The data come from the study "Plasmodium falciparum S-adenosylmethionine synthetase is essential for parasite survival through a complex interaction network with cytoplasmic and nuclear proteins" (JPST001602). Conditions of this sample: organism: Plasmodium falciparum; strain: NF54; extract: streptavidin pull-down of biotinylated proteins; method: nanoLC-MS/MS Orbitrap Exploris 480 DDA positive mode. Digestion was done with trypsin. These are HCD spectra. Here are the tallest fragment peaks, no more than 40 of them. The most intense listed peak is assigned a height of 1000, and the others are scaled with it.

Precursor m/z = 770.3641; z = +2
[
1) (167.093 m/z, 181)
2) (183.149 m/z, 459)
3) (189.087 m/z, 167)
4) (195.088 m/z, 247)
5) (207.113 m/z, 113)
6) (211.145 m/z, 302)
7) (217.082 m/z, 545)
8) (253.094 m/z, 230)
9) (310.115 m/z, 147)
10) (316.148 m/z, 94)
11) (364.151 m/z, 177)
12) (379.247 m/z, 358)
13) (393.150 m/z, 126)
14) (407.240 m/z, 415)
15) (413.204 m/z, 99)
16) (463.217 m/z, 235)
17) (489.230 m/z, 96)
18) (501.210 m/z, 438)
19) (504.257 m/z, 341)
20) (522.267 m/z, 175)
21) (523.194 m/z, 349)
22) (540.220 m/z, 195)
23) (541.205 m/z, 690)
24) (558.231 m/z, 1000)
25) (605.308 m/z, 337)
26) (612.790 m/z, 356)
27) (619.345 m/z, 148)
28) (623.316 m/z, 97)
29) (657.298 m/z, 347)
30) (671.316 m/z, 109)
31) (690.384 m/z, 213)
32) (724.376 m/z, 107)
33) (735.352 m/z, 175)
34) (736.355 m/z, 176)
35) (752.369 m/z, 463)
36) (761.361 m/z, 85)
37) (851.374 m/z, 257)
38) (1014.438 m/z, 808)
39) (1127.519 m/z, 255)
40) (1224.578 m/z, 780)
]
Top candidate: TDVPLYDSSVSNDK
Estimated probability: 99%
Explained intensity: 32%; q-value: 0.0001; Order not shown by the fragments: T1-D2, S8-V10, S11-K14
Ions assigned:
  1014.438 y9
  1224.578 y11
  217.082 b2
  612.790 y11^2
  851.374 y8
  1127.519 y10
  463.217 y4
  736.355 y7
  189.087 a2
  413.204 b4
  316.148 b3
  761.361 p-H2O^2